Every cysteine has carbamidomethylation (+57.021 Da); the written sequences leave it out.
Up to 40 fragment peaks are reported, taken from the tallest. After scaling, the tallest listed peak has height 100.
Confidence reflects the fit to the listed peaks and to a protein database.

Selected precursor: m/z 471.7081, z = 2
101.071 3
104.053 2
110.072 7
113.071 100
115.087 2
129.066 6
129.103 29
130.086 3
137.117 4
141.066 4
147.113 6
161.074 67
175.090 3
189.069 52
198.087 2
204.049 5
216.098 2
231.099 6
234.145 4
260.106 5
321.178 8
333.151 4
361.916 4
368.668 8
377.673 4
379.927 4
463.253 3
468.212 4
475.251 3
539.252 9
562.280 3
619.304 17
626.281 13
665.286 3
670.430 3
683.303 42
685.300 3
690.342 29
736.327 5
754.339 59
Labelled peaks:
147.11	y_1 +K
234.15	y_2 +S
321.18	y_3 +S
468.21	y_4 +M[Oxidation]
539.25	y_5 +A
626.28	y_6 +S
683.30	y_7 +G
754.34	y_8 +A
377.67	y_8²⁺
189.07	b_2 +GM
260.11	b_3 +A
129.10	y_1-H2O
130.09	y_1-NH3
475.25	y_5-CH4SO
562.28	y_6-CH4SO
619.30	y_7-CH4SO
665.29	y_7-H2O
333.15	y_7-H2O²⁺
690.34	y_8-CH4SO
736.33	y_8-H2O
368.67	y_8-H2O²⁺
161.07	a_2
101.07	int. AG-CO
129.07	int. AG
198.09	int. AGS-H2O
216.10	int. AGS
104.05	immonium M
Peptide matches: {"GMAGSAM[Oxidation]SSK": "firm"}
Formula: C35H63N11O15S2
Monoisotopic mass: 941.3947 Da
Precursor mass error: +7.4 ppm
Intensity explained: 73%
Bonds covered: 8 of 9
Source protein: Protein Wnt-5a (WNT5A, P41221)
Protein positions: 15-24
Species: Homo sapiens
Precursor neutral mass: 941.402 Da
Order not shown by the fragments: G1-M2

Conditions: The sample material stems from Homo sapiens. Sample details: material: cells; extract: HLA class I bound peptides (immunoprecipitation); method: Q Exactive. The experiment used HCD for fragmentation.